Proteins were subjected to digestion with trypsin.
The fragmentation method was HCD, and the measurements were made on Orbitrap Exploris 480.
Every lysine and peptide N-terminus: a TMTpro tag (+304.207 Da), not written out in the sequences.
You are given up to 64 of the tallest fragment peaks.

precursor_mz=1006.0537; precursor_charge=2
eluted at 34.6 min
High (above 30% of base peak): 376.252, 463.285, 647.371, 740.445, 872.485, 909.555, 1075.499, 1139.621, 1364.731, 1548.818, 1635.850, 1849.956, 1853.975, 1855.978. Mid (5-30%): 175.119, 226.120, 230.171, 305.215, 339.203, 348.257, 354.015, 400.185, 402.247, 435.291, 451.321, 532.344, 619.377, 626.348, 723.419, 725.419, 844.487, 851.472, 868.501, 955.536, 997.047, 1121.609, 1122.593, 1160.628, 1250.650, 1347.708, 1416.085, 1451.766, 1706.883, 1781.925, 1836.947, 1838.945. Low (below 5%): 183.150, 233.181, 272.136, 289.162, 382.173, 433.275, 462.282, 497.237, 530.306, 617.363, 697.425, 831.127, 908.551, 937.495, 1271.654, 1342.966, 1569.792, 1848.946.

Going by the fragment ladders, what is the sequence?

The precursor at m/z 1006.0537, charge 2+, has a neutral mass of 2010.093 Da.

With water plus a proton (19.018) as the starting point, the y ladder from the C-terminus reads:
y1 175.119: +156.101 = R
y2 289.162: +114.043 = N
y3 402.247: +113.085 = L/I
y4 530.306: +128.059 = Q
y6 740.445: +210.139 = a gap (could be L/I + P, in either order)
y7 868.501: +128.056 = Q
y8 955.536: +87.035 = S
y10 1139.621: +184.085 = a gap (could be P + S, in either order)
y12 1364.731: +225.110 = a gap (could be P + Q, in either order)
y13 1451.766: +87.035 = S
y14 1548.818: +97.052 = P
y15 1635.850: +87.032 = S
Taking the last y ion from MH+ leaves 375.25 = A with the terminal +304.21

The b ions, taken from the N-terminus, build up from a proton (1.007):
b1 376.252: +375.245 = A with the terminal +304.21
b2 463.285: +87.033 = S
b4 647.371: +184.086 = a gap (could be P + S, in either order)
b6 872.485: +225.114 = a gap (could be P + Q, in either order)
b(n) 1271.654: +399.169 = a gap, left open

That gives ASPS[225.114 Da][184.085 Da]SQ[210.139 Da]QLNR; these steps do not settle the rest. Each L may be isoleucine.

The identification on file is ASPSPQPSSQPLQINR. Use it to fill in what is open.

225.114 Da is PQ, whose residues add up to 225.111.
184.085 Da is PS, whose residues add up to 184.085.
210.139 Da is PL, whose residues add up to 210.137.
Peptide mass: 2010.082 Da (calculated).

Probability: 99%
Peaks accounted for: y1 175.119, y2 289.162, y3 402.247, y4 530.306, y6 740.445, y7 868.501, y8 955.536, y10 1139.621, y12 1364.731, y13 1451.766, y14 1548.818, y15 1635.850, b1 376.252, b2 463.285, b4 647.371, b6 872.485, b10 1271.654, y2-NH3 272.136, y6-NH3 723.419, y7-NH3 851.472, y10-H2O 1121.609, y10-NH3 1122.593, y11-NH3 1250.650, y12-NH3 1347.708, a1 348.257, a2 435.291, a3 532.344, a4 619.377, a6 844.487, precursor-H2O 2+ 997.047, int. PQ 226.120, int. QPL 339.203, int. QPSS 400.185, int. PQPSS 497.237, intact tag 305.215